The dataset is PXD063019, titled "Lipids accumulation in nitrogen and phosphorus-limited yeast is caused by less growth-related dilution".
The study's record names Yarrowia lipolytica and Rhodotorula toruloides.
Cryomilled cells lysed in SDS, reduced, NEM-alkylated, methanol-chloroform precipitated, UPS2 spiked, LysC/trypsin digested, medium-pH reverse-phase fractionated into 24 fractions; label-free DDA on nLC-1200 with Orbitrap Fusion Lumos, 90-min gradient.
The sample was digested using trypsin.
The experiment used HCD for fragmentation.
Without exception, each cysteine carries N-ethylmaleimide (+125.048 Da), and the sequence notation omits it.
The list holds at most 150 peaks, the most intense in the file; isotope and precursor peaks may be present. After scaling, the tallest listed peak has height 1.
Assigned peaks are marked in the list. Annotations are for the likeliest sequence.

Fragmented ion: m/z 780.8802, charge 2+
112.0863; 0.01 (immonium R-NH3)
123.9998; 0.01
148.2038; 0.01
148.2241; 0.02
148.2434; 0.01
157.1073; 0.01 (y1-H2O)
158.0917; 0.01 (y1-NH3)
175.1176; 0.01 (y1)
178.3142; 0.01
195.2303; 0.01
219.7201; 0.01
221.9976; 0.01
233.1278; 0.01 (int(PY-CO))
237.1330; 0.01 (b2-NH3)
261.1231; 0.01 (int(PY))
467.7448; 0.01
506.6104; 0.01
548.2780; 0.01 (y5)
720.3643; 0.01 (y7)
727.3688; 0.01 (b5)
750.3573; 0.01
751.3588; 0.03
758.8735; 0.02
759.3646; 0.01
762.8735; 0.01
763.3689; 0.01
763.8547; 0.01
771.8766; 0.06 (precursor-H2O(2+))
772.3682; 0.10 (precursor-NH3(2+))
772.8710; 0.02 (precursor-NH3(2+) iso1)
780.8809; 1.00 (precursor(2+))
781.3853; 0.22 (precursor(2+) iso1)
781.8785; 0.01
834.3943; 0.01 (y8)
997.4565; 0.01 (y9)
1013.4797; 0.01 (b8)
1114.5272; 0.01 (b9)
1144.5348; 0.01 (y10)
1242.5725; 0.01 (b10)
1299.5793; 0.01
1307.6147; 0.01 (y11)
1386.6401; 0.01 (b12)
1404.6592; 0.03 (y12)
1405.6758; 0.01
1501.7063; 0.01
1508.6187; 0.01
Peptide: RPYFYNTATQGSR
Confidence: 0.99
Lower-ranked matches: n/a
Theoretical neutral mass: 1559.7481 Da
Matched intensity: 91%
Bonds covered: 10 of 12
Stretches of unproven order: T7-A8, G11-S12